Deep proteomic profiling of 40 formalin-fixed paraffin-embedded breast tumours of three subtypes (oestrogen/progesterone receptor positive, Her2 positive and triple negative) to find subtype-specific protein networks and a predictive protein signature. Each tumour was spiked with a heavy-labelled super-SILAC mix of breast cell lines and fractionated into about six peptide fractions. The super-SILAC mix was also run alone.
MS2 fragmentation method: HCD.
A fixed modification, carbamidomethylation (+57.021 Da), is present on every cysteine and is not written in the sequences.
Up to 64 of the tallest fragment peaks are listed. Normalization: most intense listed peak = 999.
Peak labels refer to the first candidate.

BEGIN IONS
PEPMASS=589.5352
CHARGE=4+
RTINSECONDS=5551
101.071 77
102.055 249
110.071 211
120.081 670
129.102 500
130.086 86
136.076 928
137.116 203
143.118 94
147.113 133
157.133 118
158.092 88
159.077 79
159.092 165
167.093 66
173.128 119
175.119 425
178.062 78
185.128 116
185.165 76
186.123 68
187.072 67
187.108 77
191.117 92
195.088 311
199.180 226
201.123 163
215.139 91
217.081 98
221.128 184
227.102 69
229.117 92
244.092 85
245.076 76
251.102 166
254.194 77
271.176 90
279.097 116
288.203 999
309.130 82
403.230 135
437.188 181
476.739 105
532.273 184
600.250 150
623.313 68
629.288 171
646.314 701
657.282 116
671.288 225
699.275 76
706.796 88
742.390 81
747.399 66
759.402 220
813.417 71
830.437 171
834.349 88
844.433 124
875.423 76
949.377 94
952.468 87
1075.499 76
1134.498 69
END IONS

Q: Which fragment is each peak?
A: 175.119 y1 +R, 288.203 y2 +L, 403.230 y3 +D, 532.273 y4 +E, 646.314 y5 +N, 759.402 y6 +L, 830.437 y7 +A, 195.088 b2 +GH, 309.130 b3 +N, 437.188 b4 +Q, 600.250 b5 +Y, 671.288 b6 +A, 834.349 b7 +Y, 949.377 b8 +D, 1134.498 b10 +GK, 706.796 b12++ +DY, 158.092 y1-NH3, 271.176 y2-NH3, 629.288 y5-NH3, 813.417 y7-NH3, 167.093 a2, 157.133 int(IA-CO), 185.128 int(IA), 186.123 int(GK), 201.123 int(DL-CO), 217.081 int(ED-CO), 229.117 int(DL), 244.092 int(NE), 245.076 int(ED), 251.102 int(YD-CO), 279.097 int(YD), 101.071 immonium Q, 102.055 immonium E, 110.071 immonium H, 136.076 immonium Y

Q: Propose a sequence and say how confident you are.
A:
1. GHNQYAYDGKDYIALNEDLR | 0.99

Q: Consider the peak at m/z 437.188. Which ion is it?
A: The peak at m/z 437.188 is b4: the first 4 residues (GHNQ), charge 1+.

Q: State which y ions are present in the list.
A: y1, y2, y3, y4, y5, y6 and y7.